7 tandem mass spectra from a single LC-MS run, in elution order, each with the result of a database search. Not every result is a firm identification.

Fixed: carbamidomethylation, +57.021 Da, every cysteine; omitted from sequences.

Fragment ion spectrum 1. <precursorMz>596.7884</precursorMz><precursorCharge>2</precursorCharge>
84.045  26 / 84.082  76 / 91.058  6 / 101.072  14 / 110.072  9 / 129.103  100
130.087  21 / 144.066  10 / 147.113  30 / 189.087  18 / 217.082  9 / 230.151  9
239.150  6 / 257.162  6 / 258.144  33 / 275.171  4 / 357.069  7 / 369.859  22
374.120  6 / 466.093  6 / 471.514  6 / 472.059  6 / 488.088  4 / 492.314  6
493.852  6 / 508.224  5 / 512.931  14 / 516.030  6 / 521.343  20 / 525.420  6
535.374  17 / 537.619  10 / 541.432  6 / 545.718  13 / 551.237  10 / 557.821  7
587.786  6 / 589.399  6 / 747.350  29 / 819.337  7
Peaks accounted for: Imm-E-H2O (84.045) | Imm-K-NH3 (84.082) | Imm-Q (101.072) | y_1-H2O (129.103) | y_1-NH3 (130.087) | y_1 (147.113) | a_2 (189.087) | b_2 (217.082) | y_2-H2O (257.162) | y_2-NH3 (258.144) | y_2 (275.171) | internal DEE (374.120) | precursor-H2O^2 (587.786) | y_6 (747.350) | b_7 (819.337)
Best hit: DTTKDEEVQK [90%]
Theoretical neutral mass: 1191.5619 Da | Precursor error: +0.3 ppm | Bond coverage: 5 of 9 | Species: Arabidopsis thaliana | Measured neutral mass: 1191.562 Da

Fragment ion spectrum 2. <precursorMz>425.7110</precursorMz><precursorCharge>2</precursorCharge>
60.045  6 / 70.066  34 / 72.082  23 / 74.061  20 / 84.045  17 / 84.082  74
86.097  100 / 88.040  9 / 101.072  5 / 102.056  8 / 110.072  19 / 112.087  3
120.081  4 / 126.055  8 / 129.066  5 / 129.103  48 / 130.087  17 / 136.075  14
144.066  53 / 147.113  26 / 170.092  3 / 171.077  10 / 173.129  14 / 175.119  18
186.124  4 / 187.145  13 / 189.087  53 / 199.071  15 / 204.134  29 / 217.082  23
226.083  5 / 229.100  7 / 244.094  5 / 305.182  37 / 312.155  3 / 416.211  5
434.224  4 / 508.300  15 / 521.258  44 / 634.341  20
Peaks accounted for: Imm-S (60.045) | Imm-T (74.061) | Imm-E-H2O (84.045) | Imm-K-NH3 (84.082) | Imm-L/I (86.097) | a_1 (88.040) | Imm-E (102.056) | y_1-H2O (129.103) | y_1-NH3 (130.087) | y_1 (147.113) | y_2-H2O (186.124) | a_2 (189.087) | b_2-H2O (199.071) | y_2 (204.134) | b_2 (217.082) | y_3 (305.182) | b_3-H2O (312.155) | y_4-H2O (416.211) | y_4 (434.224) | y_5 (521.258) | y_6 (634.341)
Best hit: DTLSETGK [99%]
Theoretical neutral mass: 849.4080 Da | Precursor error: -0.6 ppm | Bond coverage: 6 of 7 | Measured neutral mass: 849.407 Da

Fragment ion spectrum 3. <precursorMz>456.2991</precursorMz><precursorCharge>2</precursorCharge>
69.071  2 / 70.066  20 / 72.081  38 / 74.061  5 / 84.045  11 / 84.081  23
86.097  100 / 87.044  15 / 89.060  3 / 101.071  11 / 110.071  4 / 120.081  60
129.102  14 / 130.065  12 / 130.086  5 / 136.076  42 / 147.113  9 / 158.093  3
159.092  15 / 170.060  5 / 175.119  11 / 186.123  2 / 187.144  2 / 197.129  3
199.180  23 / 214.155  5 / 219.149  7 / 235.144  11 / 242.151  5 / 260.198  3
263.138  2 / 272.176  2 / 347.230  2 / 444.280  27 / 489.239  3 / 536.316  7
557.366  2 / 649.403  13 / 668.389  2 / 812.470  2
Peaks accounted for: Imm-P (70.066) | Imm-Q-NH3 (84.045) | Imm-K-NH3 (84.081) | Imm-L/I (86.097) | Imm-Q (101.071) | y_1-H2O (129.102) | y_1-NH3 (130.086) | y_1 (147.113) | a_2 (199.180) | y_2 (260.198) | y_3 (347.230) | y_4 (444.280) | y_5 (557.366) | y_6-NH3 (668.389)
Best hit: LLQIPSLK [99%]
Theoretical neutral mass: 910.5852 Da | Precursor error: -1.7 ppm | Bond coverage: 5 of 7 | Measured neutral mass: 910.584 Da

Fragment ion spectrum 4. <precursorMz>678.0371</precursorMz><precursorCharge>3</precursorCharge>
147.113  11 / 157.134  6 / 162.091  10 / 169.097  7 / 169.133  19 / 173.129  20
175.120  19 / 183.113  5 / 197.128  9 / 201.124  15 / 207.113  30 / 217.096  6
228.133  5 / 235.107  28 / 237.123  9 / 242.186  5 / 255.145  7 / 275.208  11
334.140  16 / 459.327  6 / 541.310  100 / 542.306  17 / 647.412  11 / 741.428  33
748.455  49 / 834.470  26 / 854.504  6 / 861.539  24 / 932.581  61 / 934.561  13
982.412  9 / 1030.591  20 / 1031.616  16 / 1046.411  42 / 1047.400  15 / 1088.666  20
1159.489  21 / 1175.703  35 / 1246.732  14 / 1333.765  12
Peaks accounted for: y_1 (147.113) | internal SI-CO (173.129) | internal SI-H2O (183.113) | internal SI (201.124) | a_2 (207.113) | b_2-H2O (217.096) | internal GVA (228.133) | b_2 (235.107) | internal LK (242.186) | y_2 (275.208) | y_4 (459.327) | y_6 (647.412) | y_7 (748.455) | y_8 (861.539) | y_9 (932.581) | y_11 (1088.666) | y_12 (1175.703) | y_13 (1246.732) | y_14 (1333.765)
Best hit: FSISTYSASGVALTSTALKK [99%]
Theoretical neutral mass: 2031.0888 Da | Precursor error: +0.3 ppm | Bond coverage: 12 of 19 | Measured neutral mass: 2031.089 Da

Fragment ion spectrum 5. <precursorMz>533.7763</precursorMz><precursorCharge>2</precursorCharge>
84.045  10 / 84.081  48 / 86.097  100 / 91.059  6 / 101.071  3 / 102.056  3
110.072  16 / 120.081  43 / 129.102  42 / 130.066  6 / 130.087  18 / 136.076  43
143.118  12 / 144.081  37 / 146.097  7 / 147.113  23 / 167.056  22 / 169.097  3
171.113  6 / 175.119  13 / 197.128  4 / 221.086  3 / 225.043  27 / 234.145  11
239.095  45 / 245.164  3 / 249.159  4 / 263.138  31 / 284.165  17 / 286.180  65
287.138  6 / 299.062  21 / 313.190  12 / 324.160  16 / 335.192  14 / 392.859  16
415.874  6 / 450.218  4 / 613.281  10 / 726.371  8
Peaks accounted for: none made
Best hit: no peptide assigned
Measured neutral mass: 1065.538 Da

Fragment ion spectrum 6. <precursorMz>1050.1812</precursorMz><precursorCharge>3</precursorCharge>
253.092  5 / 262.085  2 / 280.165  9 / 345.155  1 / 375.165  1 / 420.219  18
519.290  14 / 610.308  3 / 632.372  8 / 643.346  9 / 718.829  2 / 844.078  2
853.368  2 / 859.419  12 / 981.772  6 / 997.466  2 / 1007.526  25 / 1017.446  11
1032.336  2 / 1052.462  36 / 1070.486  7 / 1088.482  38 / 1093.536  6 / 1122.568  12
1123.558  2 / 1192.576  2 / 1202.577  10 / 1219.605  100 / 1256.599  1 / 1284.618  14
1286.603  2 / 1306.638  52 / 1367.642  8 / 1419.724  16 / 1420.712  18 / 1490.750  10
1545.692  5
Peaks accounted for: internal TC (262.085) | y_4 (420.219) | y_5 (519.290) | y_11^2 (610.308) | y_6 (632.372) | y_9 (1007.526) | b_9 (1017.446) | b_10 (1088.482) | y_11-NH3 (1202.577) | y_11 (1219.605) | b_12 (1284.618) | y_12 (1306.638) | b_13-H2O (1367.642) | y_13 (1419.724) | y_14 (1490.750) | b_14 (1545.692)
Best hit: TLETAFGHCAPVTCLALSPDNNFLVTGSR [90%]
Theoretical neutral mass: 3147.5118 Da | Precursor error: +3.2 ppm | Bond coverage: 12 of 28 | Measured neutral mass: 3147.522 Da

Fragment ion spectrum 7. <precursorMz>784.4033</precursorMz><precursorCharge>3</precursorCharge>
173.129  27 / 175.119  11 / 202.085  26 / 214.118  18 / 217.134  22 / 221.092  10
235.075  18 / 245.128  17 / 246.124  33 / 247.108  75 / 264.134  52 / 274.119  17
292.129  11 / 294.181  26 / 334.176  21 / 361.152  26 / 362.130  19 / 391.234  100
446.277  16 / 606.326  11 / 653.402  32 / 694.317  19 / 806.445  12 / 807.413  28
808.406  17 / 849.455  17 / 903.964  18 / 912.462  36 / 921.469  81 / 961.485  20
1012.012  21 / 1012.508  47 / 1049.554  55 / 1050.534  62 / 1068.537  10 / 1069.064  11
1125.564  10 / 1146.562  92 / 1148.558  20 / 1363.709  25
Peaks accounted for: internal PF-CO (217.134) | internal YG (221.092) | internal PF (245.128) | a_2 (264.134) | b_2-H2O (274.119) | b_2 (292.129) | y_2 (294.181) | internal LYG (334.176) | b_3-H2O (361.152) | y_3 (391.234) | y_5 (606.326) | b_6-H2O (694.317) | y_7 (806.445) | y_8 (921.469) | y_9 (1049.554)
Best hit: QYSLYGLYSNLKDSLTNPFK [90%]
Theoretical neutral mass: 2350.1845 Da | Precursor error: +1.5 ppm | Bond coverage: 7 of 19 | Measured neutral mass: 2350.188 Da

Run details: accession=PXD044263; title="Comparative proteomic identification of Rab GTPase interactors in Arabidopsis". This sample is of Arabidopsis thaliana origin. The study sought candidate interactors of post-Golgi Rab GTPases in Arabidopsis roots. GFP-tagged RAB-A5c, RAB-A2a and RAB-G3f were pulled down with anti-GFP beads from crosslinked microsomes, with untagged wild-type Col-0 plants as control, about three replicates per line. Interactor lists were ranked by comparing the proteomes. Recorded for this sample: strain: Col-0; material: roots; treatment: naphthyl acetic acid; dose: 5 µM; time: 3 days after treatment (17 days growth); medium: 0.3x Murashige and Skoog, 1% sucrose, liquid; extract: anti-GFP co-immunoprecipitation of crosslinked microsomes. Proteins were subjected to digestion with trypsin. Data were collected on Q Exactive.